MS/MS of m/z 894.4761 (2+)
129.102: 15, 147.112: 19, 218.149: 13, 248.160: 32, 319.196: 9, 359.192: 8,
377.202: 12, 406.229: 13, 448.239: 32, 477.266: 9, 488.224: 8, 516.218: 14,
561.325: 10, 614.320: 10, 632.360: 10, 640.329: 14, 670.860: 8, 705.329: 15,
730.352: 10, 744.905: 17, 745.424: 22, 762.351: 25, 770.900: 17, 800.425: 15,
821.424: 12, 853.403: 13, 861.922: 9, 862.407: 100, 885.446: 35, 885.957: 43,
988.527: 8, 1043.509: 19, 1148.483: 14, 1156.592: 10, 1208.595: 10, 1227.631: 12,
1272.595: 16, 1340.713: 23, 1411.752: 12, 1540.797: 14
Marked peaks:
129.102 → y1-H2O+
147.112 → y1+
248.160 → y2+
359.192 → y3-H2O+
377.202 → y3+
448.239 → y4+
561.325 → y5+
614.320 → b11++
632.360 → y6+
670.860 → b12++
744.905 → y13++
770.900 → b14++
800.425 → b7+
821.424 → b15++
885.957 → p-NH3++
988.527 → y9+
1043.509 → b9+
1156.592 → b10+
1227.631 → b11+
1340.713 → b12+
1411.752 → b13+
1540.797 → b14+
Proposed sequence: VAETRKDQDIAIAETK (99%)
Molecular formula: C75H130N22O28
Calculated mass: 1786.9425 Da
Precursor mass error: -2.7 ppm
Matched intensity: 51%
Backbone bonds with an ion: 9 of 15
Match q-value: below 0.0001
Precursor neutral mass: 1786.938 Da
Stretches of unproven order: V1-E3, T4-D7, Q8-D9
Probable co-eluting peptide: TYGGHGEQM(+15.99)AVYASTAK (2+, m/z 893.91): y2+ 218.149, y3+ 319.196, y4+ 406.229, y5+ 477.266, b5+ 516.218, y6+ 640.329

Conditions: Pellets and lyophilized supernatants were lysed in SDS/TEAB, reduced with DTT, alkylated with IAA and trypsin-digested on S-Trap columns. 1D nanoLC-MS/MS ran on a 75 cm C18 column with a 140 min gradient on an Orbitrap Exploris 480, top-15 DDA. The protease used was trypsin. Recorded with HCD fragmentation (instrument: Orbitrap Exploris 480).